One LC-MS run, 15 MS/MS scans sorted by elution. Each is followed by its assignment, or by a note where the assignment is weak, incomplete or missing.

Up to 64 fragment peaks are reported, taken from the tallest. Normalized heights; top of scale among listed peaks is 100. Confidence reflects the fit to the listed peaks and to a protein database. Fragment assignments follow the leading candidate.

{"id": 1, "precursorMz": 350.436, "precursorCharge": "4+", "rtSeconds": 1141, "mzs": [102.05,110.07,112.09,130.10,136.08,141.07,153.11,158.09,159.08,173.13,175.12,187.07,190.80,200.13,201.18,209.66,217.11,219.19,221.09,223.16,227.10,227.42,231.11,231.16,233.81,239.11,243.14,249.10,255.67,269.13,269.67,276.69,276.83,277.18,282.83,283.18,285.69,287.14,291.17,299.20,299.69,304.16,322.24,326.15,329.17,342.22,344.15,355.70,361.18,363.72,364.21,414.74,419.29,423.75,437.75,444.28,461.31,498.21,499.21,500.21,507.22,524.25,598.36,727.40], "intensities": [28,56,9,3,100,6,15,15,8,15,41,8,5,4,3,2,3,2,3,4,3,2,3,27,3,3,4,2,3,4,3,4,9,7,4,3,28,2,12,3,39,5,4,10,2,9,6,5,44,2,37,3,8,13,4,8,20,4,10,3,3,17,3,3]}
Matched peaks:
175.12 y1
304.16 y2
361.18 y3
524.25 y4
461.31 b1
231.16 b1^2+
299.69 b2^2+
200.13 b2^3+
727.40 b3
364.21 b3^2+
243.14 b3^3+
437.75 b4^2+
158.09 y1-NH3
287.14 y2-NH3
344.15 y3-NH3
507.22 y4-NH3
291.17 b2-NH3^2+
355.70 b3-NH3^2+
159.08 int(GE-CO)
187.07 int(GE)
221.09 int(YG)
102.05 imm E
110.07 imm H
112.09 imm R-NH3
136.08 imm Y
What it could be:
  (+304.21)-RHEFYGER isolated at M+1	0.99
Modified residues: an iTRAQ 8-plex tag on the N-terminus
Matched intensity: 69%
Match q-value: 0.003

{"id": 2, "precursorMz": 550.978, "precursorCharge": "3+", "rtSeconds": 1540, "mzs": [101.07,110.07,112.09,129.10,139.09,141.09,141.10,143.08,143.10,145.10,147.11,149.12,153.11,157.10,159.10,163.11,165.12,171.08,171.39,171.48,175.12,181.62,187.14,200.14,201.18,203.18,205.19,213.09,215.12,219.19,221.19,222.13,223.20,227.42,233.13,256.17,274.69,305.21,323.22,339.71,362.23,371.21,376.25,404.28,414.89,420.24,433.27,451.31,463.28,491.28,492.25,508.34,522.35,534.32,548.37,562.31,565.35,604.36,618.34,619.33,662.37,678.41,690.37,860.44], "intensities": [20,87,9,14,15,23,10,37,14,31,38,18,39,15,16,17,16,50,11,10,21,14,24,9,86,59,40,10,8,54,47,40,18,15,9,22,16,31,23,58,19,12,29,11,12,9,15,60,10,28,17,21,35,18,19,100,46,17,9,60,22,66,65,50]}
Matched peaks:
451.31 y1
508.34 y2
565.35 y3
678.41 y4
339.71 y4^2+
362.23 b1
491.28 b2
562.31 b3
619.33 b4
690.37 b5
860.44 b7
463.28 a2
534.32 a3
662.37 a5
What it could be:
  (+304.21)-GEAGAP(+15.99)GIP(+15.99)GGK(+304.21)	0.75

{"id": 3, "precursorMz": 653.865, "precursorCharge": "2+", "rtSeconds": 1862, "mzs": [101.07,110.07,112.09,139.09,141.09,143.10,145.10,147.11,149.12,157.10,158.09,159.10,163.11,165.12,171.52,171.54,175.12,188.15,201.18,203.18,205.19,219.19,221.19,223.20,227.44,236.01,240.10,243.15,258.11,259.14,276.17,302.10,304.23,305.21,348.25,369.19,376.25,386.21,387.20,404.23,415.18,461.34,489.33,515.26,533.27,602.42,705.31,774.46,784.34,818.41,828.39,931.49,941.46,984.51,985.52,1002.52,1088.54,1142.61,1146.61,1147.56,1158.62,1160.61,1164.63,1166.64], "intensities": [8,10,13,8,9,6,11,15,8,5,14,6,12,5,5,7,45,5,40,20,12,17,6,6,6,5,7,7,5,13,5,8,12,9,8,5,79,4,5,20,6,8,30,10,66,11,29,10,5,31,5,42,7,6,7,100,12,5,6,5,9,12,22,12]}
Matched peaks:
175.12 y1
276.17 y2
404.23 y3
533.27 y4
705.31 y6
818.41 y7
931.49 y8
376.25 b1
489.33 b2
602.42 b3
774.46 b5
158.09 y1-NH3
259.14 y2-NH3
386.21 y3-H2O
387.20 y3-NH3
515.26 y4-H2O
348.25 a1
461.34 a2
240.10 int(EQ-H2O)
258.11 int(EQ)
302.10 int(GDE)
415.18 int(LGDE)
101.07 imm Q
112.09 imm R-NH3
What it could be:
  (+304.21)-ALLGDEQTR	0.99
Modified residues: an iTRAQ 8-plex tag on the N-terminus
Matched intensity: 50%
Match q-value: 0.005
Cleavage: one end was not made by the enzyme

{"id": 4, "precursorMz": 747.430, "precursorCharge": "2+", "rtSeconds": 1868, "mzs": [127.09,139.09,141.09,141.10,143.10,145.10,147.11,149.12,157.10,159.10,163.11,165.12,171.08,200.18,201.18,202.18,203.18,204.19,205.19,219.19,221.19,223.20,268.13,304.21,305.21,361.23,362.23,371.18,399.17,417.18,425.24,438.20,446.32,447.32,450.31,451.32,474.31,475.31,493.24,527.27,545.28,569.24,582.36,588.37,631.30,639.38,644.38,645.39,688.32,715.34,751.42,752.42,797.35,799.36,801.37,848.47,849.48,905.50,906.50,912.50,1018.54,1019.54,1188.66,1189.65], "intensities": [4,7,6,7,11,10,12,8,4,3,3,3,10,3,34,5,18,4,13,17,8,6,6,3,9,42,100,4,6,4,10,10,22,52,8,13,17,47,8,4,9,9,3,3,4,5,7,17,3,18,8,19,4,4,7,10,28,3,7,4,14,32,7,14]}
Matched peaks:
451.32 y1
582.36 y2
639.38 y3
752.42 y4
849.48 y5
425.24 y5^2+
906.50 y6
1019.54 y7
362.23 b1
475.31 b2
588.37 b3
645.39 b4
912.50 b7
447.32 a2
171.08 int(P(+15.99)G)
268.13 int(P(+15.99)GP)
399.17 int(PP(+15.99)GM)
438.20 int(P(+15.99)GPP(+15.99)G)
569.24 int(P(+15.99)GPP(+15.99)GM)
305.21 intact tag
What it could be:
  (+304.21)-GLP(+15.99)GPP(+15.99)GMK(+304.21)	0.75

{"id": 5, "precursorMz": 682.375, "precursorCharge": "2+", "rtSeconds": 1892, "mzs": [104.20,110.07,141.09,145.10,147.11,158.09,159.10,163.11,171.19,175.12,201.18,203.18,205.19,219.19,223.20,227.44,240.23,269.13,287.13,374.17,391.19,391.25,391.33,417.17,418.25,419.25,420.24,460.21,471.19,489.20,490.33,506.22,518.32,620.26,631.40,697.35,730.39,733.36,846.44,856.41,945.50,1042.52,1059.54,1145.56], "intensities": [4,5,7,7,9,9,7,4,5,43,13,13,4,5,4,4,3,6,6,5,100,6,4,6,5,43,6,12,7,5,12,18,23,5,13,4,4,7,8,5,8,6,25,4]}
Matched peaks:
175.12 y1
391.19 y3
506.22 y4
620.26 y5
733.36 y6
846.44 y7
945.50 y8
419.25 b1
518.32 b2
631.40 b3
158.09 y1-NH3
287.13 y2-NH3
374.17 y3-NH3
489.20 y4-NH3
391.25 a1
490.33 a2
What it could be:
  (+304.21)-NVLLNN(+0.98)SER	0.99
Modified residues: an iTRAQ 8-plex tag on the N-terminus and deamidation on N6
Matched intensity: 62%
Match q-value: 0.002

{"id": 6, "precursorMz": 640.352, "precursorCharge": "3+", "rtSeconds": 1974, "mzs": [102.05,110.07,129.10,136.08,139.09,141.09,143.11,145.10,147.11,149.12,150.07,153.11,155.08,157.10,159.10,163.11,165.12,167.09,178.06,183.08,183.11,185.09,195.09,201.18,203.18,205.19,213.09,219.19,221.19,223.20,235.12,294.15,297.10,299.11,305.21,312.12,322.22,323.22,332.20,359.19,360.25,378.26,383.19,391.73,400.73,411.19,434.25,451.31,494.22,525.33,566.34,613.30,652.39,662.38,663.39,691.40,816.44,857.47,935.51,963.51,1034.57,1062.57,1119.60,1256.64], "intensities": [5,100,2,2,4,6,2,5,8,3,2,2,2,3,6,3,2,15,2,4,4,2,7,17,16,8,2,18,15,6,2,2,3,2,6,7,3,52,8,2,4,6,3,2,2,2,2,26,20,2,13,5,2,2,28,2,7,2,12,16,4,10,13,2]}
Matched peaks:
451.31 y1
566.34 y2
663.39 y3
332.20 y3^2+
400.73 y4^2+
857.47 y5
816.44 b5
963.51 b6
1062.57 b7
1119.60 b8
1256.64 b9
391.73 y4-H2O^2+
935.51 a6
1034.57 a7
129.10 int(VG-CO)
157.10 int(VG)
167.09 int(GH-CO)
185.09 int(PD-CO)
195.09 int(GH)
213.09 int(PD)
235.12 int(HP)
102.05 imm E
110.07 imm H
305.21 intact tag
What it could be:
  (+304.21)-Q(-17.03)AEVTFVGHPDK(+304.21)	0.65

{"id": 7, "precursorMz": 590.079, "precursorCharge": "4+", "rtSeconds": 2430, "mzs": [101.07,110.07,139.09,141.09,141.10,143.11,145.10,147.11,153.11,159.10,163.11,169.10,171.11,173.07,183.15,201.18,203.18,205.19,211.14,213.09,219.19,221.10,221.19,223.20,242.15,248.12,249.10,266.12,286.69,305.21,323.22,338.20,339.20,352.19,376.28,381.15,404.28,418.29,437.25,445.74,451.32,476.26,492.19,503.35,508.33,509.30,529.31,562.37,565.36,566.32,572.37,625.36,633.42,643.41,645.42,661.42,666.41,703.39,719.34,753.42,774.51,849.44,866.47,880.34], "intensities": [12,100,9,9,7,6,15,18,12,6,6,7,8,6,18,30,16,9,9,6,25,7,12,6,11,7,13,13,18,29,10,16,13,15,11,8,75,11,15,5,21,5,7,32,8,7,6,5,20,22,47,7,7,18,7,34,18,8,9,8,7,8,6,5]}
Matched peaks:
451.32 y1
625.36 y2
753.42 y4
445.74 y5^2+
509.30 b2
566.32 b3
703.39 b4
352.19 b4^2+
437.25 b6^2+
529.31 b8^2+
242.15 int(GIA)
266.12 int(HGA)
110.07 imm H
305.21 intact tag
What it could be:
  (+304.21)-GFGHIGIAVPDVHGAC(+71.04)K(+304.21)	0.75

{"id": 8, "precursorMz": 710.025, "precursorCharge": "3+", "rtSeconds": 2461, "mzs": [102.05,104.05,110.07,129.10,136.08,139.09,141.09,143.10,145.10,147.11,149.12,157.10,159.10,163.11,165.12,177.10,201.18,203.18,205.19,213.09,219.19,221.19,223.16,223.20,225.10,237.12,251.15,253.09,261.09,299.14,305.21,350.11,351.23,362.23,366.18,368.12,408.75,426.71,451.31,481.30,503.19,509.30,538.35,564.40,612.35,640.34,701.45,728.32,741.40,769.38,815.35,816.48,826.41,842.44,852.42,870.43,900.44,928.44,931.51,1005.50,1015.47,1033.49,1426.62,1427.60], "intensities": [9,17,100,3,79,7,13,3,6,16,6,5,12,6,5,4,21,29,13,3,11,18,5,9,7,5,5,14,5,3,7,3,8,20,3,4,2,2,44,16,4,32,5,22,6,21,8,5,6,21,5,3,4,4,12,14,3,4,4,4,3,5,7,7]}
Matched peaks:
451.31 y1
564.40 y2
701.45 y3
351.23 y3^2+
816.48 y4
408.75 y4^2+
931.51 y5
362.23 b1
509.30 b2
640.34 b3
769.38 b4
870.43 b5
1033.49 b6
1426.62 b9
852.42 b5-H2O
1015.47 b6-H2O
481.30 a2
612.35 a3
842.44 a5
1005.50 a6
225.10 int(DH-CO)
251.15 int(HL)
253.09 int(DH)
261.09 int(ME)
368.12 int(DDH)
102.05 imm E
104.05 imm M
110.07 imm H
136.08 imm Y
What it could be:
  (+304.21)-GFMETYYDDHLK(+304.21) isolated at M+1	0.99
Modified residues: an iTRAQ 8-plex tag on the N-terminus and an iTRAQ 8-plex tag on K12
Matched intensity: 65%
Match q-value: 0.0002
Protein's organism: Capra hircus

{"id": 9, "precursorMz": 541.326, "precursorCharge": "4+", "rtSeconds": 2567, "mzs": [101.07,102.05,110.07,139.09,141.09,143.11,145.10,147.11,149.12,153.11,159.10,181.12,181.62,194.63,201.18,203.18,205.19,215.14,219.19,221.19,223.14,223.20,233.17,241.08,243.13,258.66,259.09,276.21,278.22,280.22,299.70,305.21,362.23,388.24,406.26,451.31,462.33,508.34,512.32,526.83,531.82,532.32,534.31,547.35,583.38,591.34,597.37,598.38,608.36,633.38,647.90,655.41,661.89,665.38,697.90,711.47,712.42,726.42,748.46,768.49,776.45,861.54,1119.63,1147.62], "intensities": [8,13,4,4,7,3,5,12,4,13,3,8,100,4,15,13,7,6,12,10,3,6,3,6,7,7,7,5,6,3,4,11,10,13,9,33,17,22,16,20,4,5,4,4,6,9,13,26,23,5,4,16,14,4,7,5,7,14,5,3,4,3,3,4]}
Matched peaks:
451.31 y1
598.38 y2
299.70 y2^2+
711.47 y3
406.26 b1
534.31 b2
591.34 b3
512.32 b4^2+
661.89 b6^2+
726.42 b7^2+
101.07 imm Q
102.05 imm E
305.21 intact tag
What it could be:
  (+304.21)-TQGK(+304.21)IE(+57.02)ELFK(+304.21)	0.40
  (+304.21)-TQGK(+304.21)IEE(+57.02)LFK(+304.21)	0.30
Too few site-determining ions to place the modification firmly.

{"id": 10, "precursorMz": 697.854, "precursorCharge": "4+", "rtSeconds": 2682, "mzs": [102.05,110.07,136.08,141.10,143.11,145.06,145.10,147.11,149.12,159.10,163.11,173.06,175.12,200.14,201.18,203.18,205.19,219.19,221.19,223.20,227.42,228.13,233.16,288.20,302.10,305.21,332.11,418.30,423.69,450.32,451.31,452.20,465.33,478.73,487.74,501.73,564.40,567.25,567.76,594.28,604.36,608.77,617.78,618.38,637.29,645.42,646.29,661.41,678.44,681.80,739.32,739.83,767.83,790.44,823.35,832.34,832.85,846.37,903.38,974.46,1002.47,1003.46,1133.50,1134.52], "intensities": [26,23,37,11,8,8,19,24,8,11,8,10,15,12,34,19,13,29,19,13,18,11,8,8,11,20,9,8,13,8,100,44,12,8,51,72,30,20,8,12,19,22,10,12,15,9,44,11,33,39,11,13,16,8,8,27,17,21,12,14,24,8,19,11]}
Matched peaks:
451.31 y1
564.40 y2
678.44 y3
594.28 b2
846.37 b4
423.69 b4^2+
903.38 b5
452.20 b5^2+
1002.47 b6
501.73 b6^2+
1133.50 b7
567.25 b7^2+
617.78 b8^2+
646.29 b9^2+
681.80 b10^2+
739.32 b11^2+
767.83 b12^2+
832.34 b13^2+
661.41 y3-NH3
618.38 y8-H2O^2+
608.77 b8-H2O^2+
637.29 b9-H2O^2+
823.35 b13-H2O^2+
974.46 a6
145.06 int(DG-CO)
173.06 int(DG)
200.14 int(IN-CO)
228.13 int(IN)
302.10 int(N(+0.98)GE)
102.05 imm E
110.07 imm H
305.21 intact tag
What it could be:
  (+304.21)-C(+57.02)EHDGVMTGAN(+0.98)GEVSFINIK(+304.21) isolated at M+1	0.90
Modified residues: an iTRAQ 8-plex tag on the N-terminus, carbamidomethylation on C1, deamidation on N11 and an iTRAQ 8-plex tag on K20
Matched intensity: 60%
Protein's organism: Capra hircus

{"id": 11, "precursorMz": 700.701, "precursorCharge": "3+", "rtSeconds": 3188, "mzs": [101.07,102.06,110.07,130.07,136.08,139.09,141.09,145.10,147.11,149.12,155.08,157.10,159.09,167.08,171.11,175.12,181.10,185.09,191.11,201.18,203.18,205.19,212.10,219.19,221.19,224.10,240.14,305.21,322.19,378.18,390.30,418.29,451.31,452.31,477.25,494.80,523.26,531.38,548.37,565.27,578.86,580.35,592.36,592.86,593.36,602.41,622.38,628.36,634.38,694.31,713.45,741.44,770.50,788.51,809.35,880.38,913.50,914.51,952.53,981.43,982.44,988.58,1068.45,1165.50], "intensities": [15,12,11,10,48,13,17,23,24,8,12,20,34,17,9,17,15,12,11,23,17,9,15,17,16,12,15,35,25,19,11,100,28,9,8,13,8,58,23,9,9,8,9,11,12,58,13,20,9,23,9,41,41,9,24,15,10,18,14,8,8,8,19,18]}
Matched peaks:
175.12 y1
322.19 y2
565.27 y4
694.31 y5
809.35 y6
880.38 y7
981.43 y8
1068.45 y9
1165.50 y10
418.29 b1
531.38 b2
602.41 b3
788.51 b5
770.50 b5-H2O
390.30 a1
102.06 imm E
982.44 y8 isotope
What it could be:
  (+304.21)-IIAVSFPSTAN(+0.98)EENFR	0.99
Modified residues: an iTRAQ 8-plex tag on the N-terminus and deamidation on N11
Matched intensity: 38%
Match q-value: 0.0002

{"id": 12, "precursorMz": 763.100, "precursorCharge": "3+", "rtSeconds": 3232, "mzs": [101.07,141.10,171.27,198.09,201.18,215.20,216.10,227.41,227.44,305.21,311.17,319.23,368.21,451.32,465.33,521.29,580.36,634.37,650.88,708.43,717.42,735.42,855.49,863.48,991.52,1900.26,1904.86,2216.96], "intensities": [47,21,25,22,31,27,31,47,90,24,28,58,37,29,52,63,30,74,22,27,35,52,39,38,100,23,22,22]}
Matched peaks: no assignments
What it could be: unknown

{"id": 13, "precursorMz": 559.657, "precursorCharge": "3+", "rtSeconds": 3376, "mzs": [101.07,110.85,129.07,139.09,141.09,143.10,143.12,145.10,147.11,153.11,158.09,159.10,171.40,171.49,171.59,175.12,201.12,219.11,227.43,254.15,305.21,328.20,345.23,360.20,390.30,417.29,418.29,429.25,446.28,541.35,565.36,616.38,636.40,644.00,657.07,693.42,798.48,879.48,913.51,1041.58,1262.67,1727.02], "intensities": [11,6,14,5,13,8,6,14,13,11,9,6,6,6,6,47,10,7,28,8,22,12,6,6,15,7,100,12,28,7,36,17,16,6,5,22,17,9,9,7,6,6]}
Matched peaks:
175.12 y1
345.23 y3
446.28 y4
616.38 y6
798.48 y8
913.51 y9
1041.58 y11
418.29 b1
565.36 b2
636.40 b3
693.42 b4
879.48 b6
158.09 y1-NH3
328.20 y3-NH3
429.25 y4-NH3
541.35 y5-H2O
390.30 a1
101.07 int(AG-CO)
129.07 int(AG)
What it could be:
  (+304.21)-IFAGADLS(-18.01)GITGIR	0.85
Modified residues: an iTRAQ 8-plex tag on the N-terminus and dehydration on S8
Matched intensity: 65%
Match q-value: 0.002
Protein's organism: Capra hircus

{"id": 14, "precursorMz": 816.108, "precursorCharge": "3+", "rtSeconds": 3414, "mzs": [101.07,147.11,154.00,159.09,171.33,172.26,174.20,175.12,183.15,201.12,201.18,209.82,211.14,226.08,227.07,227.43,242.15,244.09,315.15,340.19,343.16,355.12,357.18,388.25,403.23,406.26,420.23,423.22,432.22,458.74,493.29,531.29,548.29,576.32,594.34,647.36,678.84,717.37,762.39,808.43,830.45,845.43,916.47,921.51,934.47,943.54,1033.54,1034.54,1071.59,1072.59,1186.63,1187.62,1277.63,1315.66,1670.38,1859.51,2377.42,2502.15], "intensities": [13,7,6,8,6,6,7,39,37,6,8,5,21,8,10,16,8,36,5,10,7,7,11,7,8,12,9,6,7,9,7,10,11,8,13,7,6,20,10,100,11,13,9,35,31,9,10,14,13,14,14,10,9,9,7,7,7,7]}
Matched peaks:
175.12 y1
403.23 y3
531.29 y4
717.37 y5
830.45 y6
943.54 y7
1071.59 y8
1186.63 y9
1315.66 y10
406.26 b1
493.29 b2
594.34 b3
808.43 b5
921.51 b6
576.32 b3-H2O
183.15 int(LP-CO)
201.12 int(TV)
211.14 int(LP)
242.15 int(QL)
244.09 int(N(+0.98)Q)
315.15 int(WQ)
340.19 int(PIE)
357.18 int(N(+0.98)QL)
101.07 imm Q
159.09 imm W
1072.59 y8 isotope
What it could be:
  (+304.21)-TSTVDLPIEN(+0.98)QLLWQIDR	0.98
Modified residues: an iTRAQ 8-plex tag on the N-terminus and deamidation on N10
Matched intensity: 62%

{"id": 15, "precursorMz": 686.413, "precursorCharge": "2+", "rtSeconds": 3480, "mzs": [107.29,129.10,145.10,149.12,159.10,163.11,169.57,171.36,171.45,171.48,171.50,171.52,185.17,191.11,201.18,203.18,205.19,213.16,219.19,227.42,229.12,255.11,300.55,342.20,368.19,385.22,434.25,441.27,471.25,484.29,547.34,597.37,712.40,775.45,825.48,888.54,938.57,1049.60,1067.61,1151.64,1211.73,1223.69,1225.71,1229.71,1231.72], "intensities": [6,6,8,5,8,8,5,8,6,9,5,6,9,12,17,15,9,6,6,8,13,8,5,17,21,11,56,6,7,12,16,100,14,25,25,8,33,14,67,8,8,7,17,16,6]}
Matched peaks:
385.22 y3
484.29 y4
597.37 y5
712.40 y6
825.48 y7
938.57 y8
434.25 b1
547.34 b2
775.45 b4
888.54 b5
255.11 y2-NH3
368.19 y3-NH3
185.17 int(LV-CO)
213.16 int(LV)
229.12 int(ID)
342.20 int(IID)
441.27 int(IDLV)
What it could be:
  (+304.21)-EIIDLVLD(-18.01)R	0.45
  (+304.21)-ELIDLVLD(-18.01)R	0.45
The I/L forms fit the peaks equally well.

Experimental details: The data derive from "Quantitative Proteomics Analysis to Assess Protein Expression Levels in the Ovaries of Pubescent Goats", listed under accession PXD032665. The biological source of the sample is Capra hircus. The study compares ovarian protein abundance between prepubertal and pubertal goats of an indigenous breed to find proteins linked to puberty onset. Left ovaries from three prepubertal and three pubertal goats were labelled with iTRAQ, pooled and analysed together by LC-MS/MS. Recorded for this sample: strain: Anhui white goat; material: ovary; itraq mix: prepubertal and pubertal ovaries. Protease for the digest: trypsin. Instrument used: Q Exactive HF.